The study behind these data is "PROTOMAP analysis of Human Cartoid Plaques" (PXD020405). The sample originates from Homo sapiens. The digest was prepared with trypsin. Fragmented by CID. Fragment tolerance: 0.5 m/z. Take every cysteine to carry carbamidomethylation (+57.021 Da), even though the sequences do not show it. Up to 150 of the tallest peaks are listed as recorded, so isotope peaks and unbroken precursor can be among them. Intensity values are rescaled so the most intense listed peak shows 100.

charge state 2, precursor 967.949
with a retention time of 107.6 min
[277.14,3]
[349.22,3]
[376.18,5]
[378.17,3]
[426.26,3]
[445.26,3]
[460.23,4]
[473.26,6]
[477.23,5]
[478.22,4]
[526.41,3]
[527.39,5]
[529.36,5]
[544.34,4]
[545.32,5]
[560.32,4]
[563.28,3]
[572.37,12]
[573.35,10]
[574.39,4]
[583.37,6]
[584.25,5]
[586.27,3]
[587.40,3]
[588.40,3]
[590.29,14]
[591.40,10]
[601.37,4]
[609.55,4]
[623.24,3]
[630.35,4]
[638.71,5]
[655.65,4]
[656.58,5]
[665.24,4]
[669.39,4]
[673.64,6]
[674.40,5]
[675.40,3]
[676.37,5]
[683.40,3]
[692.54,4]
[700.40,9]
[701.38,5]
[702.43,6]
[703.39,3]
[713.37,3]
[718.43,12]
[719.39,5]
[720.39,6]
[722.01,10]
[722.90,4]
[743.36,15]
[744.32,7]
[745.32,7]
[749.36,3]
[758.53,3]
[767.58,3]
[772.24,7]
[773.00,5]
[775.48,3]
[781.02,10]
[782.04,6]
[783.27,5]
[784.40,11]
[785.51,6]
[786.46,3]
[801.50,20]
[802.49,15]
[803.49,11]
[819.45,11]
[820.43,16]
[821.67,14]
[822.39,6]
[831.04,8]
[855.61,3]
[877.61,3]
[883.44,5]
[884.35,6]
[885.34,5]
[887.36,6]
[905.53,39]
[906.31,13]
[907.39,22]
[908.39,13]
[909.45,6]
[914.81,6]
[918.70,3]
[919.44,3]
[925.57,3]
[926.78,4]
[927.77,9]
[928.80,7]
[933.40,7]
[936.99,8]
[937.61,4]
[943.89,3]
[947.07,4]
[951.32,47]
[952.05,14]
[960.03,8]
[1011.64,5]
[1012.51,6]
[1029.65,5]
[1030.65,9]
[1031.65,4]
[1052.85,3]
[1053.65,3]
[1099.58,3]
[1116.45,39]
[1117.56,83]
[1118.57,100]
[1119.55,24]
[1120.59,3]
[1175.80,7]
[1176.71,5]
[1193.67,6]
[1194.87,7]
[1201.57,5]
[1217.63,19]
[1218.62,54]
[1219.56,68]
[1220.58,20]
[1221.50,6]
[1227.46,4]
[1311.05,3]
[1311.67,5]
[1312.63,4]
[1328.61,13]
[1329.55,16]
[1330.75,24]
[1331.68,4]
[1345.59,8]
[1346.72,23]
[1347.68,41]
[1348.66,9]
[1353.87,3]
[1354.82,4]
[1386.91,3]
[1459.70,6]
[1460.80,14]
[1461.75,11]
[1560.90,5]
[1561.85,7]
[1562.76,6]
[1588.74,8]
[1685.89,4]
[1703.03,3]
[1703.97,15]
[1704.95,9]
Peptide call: FEVTLQTPLYCSM(ox)N(deam)SK, 95%
Backbone bonds with an ion: 10 of 15
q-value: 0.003
Protein match: CD109 antigen (CD109, Q6YHK3)
Position in protein: 229-244
Order taken from the database: F1-E2, P8-L9, S12-M13, N14-K16
Identified fragments: 349.22 = y3, 583.37 = y5, 743.36 = y6, 1116.45 = y9, 1217.63 = y10, 1345.59 = y11, 277.14 = b2, 376.18 = b3, 477.23 = b4, 590.29 = b5, 718.43 = b6, 819.45 = b7, 1029.65 = b9, 1328.61 = y11-NH3, 572.37 = b5-H2O, 700.40 = b6-H2O, 801.50 = b7-H2O, 1011.64 = b9-H2O, 1012.51 = b9-NH3, 719.39 = b6 13C, 744.32 = y6 13C